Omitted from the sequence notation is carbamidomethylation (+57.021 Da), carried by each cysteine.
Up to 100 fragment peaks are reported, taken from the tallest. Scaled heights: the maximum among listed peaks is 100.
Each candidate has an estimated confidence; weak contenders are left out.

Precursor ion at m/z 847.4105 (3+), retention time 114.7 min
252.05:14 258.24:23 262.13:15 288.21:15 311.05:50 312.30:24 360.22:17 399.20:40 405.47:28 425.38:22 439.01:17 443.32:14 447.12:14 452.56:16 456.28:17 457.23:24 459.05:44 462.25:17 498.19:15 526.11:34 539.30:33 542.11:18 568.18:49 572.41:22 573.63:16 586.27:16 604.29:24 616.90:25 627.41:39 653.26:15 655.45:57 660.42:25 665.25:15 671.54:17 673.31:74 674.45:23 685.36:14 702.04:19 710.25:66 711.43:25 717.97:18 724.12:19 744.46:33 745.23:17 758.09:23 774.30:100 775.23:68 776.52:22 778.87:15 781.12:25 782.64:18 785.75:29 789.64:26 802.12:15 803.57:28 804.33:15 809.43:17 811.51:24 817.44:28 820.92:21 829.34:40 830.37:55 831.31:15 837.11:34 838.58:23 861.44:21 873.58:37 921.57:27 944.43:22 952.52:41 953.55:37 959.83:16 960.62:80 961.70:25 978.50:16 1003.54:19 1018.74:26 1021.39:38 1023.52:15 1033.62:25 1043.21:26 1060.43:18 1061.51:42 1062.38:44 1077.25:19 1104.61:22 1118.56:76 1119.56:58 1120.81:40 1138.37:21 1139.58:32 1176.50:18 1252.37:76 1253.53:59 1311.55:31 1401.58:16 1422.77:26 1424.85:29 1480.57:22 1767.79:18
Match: [-17.0265]-QAQQELRDWNGLGTSVM[+15.9949]EVSHR
Estimated confidence: 99%
Mods: cyclisation to pyroglutamate on the N-terminus and oxidation on M17 | Molecular formula: C106H166N34O37S | Error: +8.8 ppm | Intensity explained: 35% | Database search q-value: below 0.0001 | Protein's organism: Escherichia coli | Precursor neutral mass: 2539.210 Da
Fragment matches: 774.30 is y_6, 960.62 is y_8, 1118.56 is y_10, 1252.37 is b_10, 1253.53 is b_10 iso1, 1119.56 is y_10 iso1, 655.45 is b_11(2+), 311.05 is b_3, 568.18 is b_5, 1061.51 is y_9, 952.52 is b_8, 399.20 is y_3, 627.41 is y_5, 873.58 is y_7, 744.46 is y_19(3+), 1422.77 is b_12, 789.64 is b_21(3+), 961.70 is y_8 iso1, 312.30 is y_2, 1138.37 is b_9, 702.04 is y_13(2+), 439.01 is b_4, 809.43 is a_7, 498.19 is y_4

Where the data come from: Species sampled: Escherichia coli. Recorded for this sample: material: cells. Enzyme used for proteolysis: trypsin. Tandem mass spectra were obtained on LTQ Orbitrap Elite by means of CID fragmentation. Fragment masses are of low resolution, good to about 0.5 m/z.